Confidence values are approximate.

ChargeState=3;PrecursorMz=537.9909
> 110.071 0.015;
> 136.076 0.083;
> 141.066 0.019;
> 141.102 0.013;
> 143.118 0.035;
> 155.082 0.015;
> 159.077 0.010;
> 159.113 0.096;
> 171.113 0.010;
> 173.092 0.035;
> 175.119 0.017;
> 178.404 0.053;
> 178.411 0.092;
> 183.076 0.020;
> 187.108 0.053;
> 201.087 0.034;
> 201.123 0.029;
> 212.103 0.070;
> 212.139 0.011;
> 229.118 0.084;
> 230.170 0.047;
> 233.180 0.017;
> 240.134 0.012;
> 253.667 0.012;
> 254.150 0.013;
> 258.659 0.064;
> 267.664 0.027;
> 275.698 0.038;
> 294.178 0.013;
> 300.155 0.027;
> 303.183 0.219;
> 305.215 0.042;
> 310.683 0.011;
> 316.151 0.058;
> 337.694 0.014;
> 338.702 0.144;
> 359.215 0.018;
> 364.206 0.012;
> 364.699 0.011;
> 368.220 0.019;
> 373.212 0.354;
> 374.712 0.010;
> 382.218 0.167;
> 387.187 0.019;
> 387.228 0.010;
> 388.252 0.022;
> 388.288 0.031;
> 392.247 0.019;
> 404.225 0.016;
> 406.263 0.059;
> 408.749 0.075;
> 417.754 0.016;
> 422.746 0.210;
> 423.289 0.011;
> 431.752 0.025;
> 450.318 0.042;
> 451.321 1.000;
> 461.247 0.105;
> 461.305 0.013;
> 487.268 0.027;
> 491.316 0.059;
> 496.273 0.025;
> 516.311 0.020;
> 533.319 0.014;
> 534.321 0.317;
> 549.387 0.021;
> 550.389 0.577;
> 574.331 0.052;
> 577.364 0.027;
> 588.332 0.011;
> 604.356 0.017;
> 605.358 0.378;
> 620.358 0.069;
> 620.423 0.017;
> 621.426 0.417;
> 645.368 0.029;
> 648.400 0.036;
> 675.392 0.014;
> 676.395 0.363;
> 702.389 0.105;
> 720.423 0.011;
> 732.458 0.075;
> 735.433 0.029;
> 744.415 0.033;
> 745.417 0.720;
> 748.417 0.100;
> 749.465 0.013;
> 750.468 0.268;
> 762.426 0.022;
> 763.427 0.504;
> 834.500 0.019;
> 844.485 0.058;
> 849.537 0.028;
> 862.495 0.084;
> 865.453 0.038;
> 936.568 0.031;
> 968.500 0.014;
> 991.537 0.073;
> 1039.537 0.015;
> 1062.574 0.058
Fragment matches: 451.321 (y1) | 550.389 (y2) | 275.698 (y2^2) | 621.426 (y3) | 750.468 (y4) | 849.537 (y5) | 936.568 (y6) | 406.263 (b1) | 534.321 (b2) | 605.358 (b3) | 676.395 (b4) | 763.427 (b5) | 862.495 (b6) | 991.537 (b7) | 1062.574 (b8) | 732.458 (y4-H2O) | 516.311 (b2-H2O) | 588.332 (b3-NH3) | 745.417 (b5-H2O) | 844.485 (b6-H2O) | 577.364 (a3) | 648.400 (a4) | 735.433 (a5) | 834.500 (a6) | 141.066 (internal-AS-H2O) | 143.118 (internal-AV-CO) | 159.077 (internal-AS) | 159.113 (internal-SV-CO) | 171.113 (internal-AV) | 173.092 (internal-EA-CO) | 183.076 (internal-EA-H2O) | 187.108 (internal-SV) | 201.087 (internal-EA) | 201.123 (internal-VE-CO) | 229.118 (internal-VE) | 300.155 (internal-VEA) | 316.151 (internal-SVE) | 387.187 (internal-ASVE) | 305.215 (whole tag)
Proposed peptides:
1) (+304.21)-TQAASVEAVK(+304.21) [99%]
Modified residues: a TMTpro tag on the N-terminus and a TMTpro tag on K10
Formula: C58[13C]14H124N14[15N]4O22
Backbone bonds with an ion: 9 of 9
Source protein: DNA polymerase delta subunit 2 (POLD2, P49005)
Precursor neutral mass: 1610.951 Da
Order taken from the database: none

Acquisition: The sample comes from Homo sapiens. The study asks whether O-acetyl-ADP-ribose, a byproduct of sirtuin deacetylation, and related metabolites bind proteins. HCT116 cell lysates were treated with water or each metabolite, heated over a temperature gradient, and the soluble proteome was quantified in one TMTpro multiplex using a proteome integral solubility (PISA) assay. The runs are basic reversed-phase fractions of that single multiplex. Experimental condition: strain: HCT116; material: cell lysate; extract: soluble fraction after 48-58 °C heat gradient; multiplexed treatments: water control, O-acetyl-ADP-ribose, ADP-ribose, nicotinamide, NAD, AMP (1 mM each). The peptides come from proteins digested with trypsin. The mass spectrometer used was Orbitrap Fusion Lumos, with HCD as the fragmentation method.